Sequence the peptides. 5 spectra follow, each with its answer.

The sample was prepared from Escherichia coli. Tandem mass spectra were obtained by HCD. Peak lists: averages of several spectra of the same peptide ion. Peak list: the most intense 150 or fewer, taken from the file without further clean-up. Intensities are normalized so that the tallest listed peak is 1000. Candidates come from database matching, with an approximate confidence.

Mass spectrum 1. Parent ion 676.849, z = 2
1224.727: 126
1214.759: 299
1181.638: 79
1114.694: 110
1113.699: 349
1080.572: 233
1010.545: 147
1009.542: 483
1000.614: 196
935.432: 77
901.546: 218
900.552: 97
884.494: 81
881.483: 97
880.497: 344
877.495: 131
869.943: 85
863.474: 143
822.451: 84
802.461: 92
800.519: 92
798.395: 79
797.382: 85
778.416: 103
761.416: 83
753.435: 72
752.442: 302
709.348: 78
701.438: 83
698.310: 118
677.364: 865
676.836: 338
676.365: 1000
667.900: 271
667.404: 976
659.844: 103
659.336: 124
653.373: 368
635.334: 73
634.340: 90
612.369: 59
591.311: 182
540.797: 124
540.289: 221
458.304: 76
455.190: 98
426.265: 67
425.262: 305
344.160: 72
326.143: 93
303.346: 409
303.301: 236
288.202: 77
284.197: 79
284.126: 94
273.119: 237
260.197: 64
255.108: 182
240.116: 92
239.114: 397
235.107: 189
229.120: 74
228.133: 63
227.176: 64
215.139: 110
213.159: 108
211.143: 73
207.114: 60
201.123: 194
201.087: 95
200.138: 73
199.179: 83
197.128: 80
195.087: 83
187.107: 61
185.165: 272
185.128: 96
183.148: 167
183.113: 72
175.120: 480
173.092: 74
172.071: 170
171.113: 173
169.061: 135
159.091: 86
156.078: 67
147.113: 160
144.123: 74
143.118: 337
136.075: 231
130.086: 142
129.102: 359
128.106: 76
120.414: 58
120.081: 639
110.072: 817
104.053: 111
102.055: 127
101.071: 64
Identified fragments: 110.072 (immonium H), 1009.542 (y8), 175.120 (y1), 653.373 (y5), 880.497 (y7), 425.262 (y3), 752.442 (y6), 273.119 (b3), 1080.572 (y9), 540.289 (y4), 255.108 (b3-H2O), 591.311 (y10²⁺), 172.071 (b2), 1010.545 (y8+i), 863.474 (y7-NH3), 102.055 (immonium E), 455.190 (b5-H2O), 326.143 (b4-H2O), 1181.638 (y10), 288.202 (y2), 344.160 (b4), 753.435 (y6+i), 426.265 (y3+i), 101.071 (immonium Q)
What it could be: {"GNTAEQVIDHLR": "99%"}
Mods: none
Matched intensity: 29%

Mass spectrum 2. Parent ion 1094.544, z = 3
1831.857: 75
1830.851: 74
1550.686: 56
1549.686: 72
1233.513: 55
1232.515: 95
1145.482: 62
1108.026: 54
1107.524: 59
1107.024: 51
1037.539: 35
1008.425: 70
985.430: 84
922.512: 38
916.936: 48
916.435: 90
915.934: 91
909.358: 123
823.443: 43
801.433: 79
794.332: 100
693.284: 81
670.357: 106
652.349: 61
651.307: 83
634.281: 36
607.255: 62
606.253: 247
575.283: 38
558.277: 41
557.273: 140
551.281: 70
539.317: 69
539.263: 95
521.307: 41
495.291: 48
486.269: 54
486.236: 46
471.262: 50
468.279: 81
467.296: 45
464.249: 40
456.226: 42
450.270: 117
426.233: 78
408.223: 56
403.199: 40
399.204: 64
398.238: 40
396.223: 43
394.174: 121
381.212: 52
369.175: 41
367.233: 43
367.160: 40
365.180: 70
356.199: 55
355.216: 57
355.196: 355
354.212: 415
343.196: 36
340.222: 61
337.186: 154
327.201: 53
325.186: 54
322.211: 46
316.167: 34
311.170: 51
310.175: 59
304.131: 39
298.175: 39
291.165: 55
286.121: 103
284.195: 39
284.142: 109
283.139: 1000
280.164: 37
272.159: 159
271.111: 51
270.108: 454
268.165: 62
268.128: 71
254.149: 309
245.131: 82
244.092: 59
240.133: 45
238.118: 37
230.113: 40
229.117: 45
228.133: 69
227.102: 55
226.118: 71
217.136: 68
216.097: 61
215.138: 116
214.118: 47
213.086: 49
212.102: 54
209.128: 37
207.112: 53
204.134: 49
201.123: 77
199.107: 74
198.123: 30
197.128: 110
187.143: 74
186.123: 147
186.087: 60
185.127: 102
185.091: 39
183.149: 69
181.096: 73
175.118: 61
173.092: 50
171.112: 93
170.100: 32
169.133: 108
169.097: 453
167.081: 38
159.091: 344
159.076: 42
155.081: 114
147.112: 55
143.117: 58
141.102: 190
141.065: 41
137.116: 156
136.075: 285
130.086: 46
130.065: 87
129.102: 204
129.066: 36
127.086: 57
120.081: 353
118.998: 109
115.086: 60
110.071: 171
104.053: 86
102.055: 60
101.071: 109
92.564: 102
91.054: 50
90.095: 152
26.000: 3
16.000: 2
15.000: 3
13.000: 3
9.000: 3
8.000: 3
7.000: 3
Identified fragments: 283.139 (internal-PAN), 270.108 (internal-PGD), 120.081 (immonium F), 254.149 (b3-H2O), 606.253 (y6), 129.102 (y1-H2O), 110.071 (immonium H), 272.159 (b3), 186.123 (y2-H2O), 557.273 (b6-H2O), 909.358 (y9), 394.174 (y4), 284.142 (internal-PAN+i), 670.357 (b7-H2O), 286.121 (internal-MAT-H2O), 794.332 (y8), 1232.515 (y12), 915.934 (y18²⁺), 916.435 (y18²⁺+i), 104.053 (immonium M), 693.284 (y7), 1831.857 (y18+i), 1830.851 (y18), 1549.686 (y15), 551.281 (internal-PGDIPA), 1008.425 (y10), 607.255 (y6+i), 1145.482 (y11), 1107.524 (y22²⁺+i), 1550.686 (y15+i), 147.112 (y1), 291.165 (y3), 1233.513 (y12+i), 486.269 (internal-PAIGF), 1108.026 (y22²⁺+2i), 311.170 (internal-NVP), 271.111 (internal-PGD+i), 1107.024 (y22²⁺), 204.134 (y2), 916.936 (y18²⁺+2i), 130.086 (y1-NH3), 396.223 (internal-LPAN), 159.076 (b2), 456.226 (b5-H2O), 369.175 (internal-VPGD), 141.065 (b2-H2O), 558.277 (b6-H2O+i), 403.199 (b4), 304.131 (internal-MAT), 575.283 (b6), 316.167 (internal-LMA)
What it could be: {"GTLMATLPANVPGDIPAIGFISHVDTSPDCSGK": "90%"}
Mods: none
Matched intensity: 43%

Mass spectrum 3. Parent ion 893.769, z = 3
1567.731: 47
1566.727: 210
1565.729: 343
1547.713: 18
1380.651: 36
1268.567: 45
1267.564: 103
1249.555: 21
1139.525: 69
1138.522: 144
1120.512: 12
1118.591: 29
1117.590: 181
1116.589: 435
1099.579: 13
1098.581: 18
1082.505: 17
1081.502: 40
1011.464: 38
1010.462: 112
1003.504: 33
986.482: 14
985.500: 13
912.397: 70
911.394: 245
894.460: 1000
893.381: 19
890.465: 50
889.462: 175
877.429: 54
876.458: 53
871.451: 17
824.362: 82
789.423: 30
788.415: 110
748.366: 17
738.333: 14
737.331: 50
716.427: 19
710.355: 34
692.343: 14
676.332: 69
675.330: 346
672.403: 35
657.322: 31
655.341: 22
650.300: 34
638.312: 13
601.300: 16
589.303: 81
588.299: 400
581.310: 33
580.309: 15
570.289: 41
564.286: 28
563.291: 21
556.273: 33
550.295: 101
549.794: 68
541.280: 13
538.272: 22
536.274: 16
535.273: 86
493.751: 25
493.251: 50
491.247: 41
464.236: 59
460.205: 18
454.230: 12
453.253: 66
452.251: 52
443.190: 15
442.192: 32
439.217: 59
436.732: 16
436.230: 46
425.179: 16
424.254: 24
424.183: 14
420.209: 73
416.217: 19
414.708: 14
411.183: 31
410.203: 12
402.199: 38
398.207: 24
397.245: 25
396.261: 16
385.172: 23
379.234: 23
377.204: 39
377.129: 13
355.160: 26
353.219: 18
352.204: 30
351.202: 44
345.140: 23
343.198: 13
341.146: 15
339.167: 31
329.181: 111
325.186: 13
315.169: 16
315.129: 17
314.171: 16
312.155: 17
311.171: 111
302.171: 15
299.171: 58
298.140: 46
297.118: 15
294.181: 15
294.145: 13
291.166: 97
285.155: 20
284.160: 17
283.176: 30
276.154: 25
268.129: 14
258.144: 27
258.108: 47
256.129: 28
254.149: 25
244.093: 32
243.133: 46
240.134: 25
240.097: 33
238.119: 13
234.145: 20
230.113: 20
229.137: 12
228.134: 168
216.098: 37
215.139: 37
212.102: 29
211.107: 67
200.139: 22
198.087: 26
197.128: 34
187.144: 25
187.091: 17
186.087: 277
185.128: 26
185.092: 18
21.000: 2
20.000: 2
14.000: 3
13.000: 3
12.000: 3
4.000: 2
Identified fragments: 1565.729 (y16), 911.394 (y9), 1566.727 (y16+i), 228.134 (internal-GAV), 1138.522 (y12), 1010.462 (y10), 1267.564 (y13), 535.273 (y5), 824.362 (y8), 912.397 (y9+i), 1139.525 (y12+i), 464.236 (y4), 299.171 (internal-GQI), 737.331 (y7), 1567.731 (y16+2i), 258.108 (internal-EGA), 1268.567 (y13+i), 1081.502 (y11), 377.204 (y3), 1011.464 (y10+i), 1380.651 (y14), 650.300 (y6), 240.097 (internal-EGA-H2O), 258.144 (y2-H2O), 276.154 (y2), 1249.555 (y13-H2O), 1547.713 (y16-H2O), 1082.505 (y11+i), 536.274 (y5+i), 315.169 (internal-GAVS), 986.482 (b9), 738.333 (y7+i), 377.129 (internal-SSSD), 343.198 (internal-ALGT), 229.137 (internal-GAV+i), 1120.512 (y12-H2O)
What it could be: {"HFIDALGTMKGQIEGAVSSSDASTEK": "99%"}
Mods: none
Matched intensity: 28%

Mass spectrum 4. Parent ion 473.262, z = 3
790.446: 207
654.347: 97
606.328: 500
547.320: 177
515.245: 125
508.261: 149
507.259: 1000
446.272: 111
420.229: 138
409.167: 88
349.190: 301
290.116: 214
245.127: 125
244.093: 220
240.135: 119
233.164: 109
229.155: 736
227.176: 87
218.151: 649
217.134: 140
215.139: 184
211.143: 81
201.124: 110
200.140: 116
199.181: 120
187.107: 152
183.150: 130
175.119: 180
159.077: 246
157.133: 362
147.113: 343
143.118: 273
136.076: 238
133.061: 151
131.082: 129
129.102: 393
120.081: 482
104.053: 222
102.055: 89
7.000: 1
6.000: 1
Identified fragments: 507.259 (y5), 218.151 (y2), 606.328 (y6), 129.102 (y1-H2O), 147.113 (y1), 349.190 (y3), 159.077 (b2), 104.053 (immonium M), 244.093 (internal-EN), 290.116 (internal-SAM), 790.446 (y8), 187.107 (internal-VS), 508.261 (y5+i), 420.229 (y4), 131.082 (a2), 245.127 (y5-H2O²⁺), 515.245 (b5), 199.181 (internal-LL-CO), 200.140 (y2-H2O), 201.124 (y2-NH3), 102.055 (immonium E), 227.176 (internal-LL)
What it could be: {"GTENLLALVSAMAK": "99%"}
Mods: none
Matched intensity: 61%

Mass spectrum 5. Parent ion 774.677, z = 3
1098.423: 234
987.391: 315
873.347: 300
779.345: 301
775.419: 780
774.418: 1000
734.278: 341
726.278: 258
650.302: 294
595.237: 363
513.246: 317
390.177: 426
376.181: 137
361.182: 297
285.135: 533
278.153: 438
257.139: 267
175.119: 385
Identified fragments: 285.135 (b2), 278.153 (y2), 390.177 (b6²⁺), 595.237 (y5), 513.246 (b4), 987.391 (y8), 779.345 (b6), 873.347 (y7), 650.302 (b5), 257.139 (a2), 726.278 (y6), 1098.423 (y9-NH3), 376.181 (internal-FID)
What it could be: {"HFIDHEIN[+0.9840]SIQNFMSDDMK": "98%"}
Mods: deamidation on N8
Matched intensity: 60%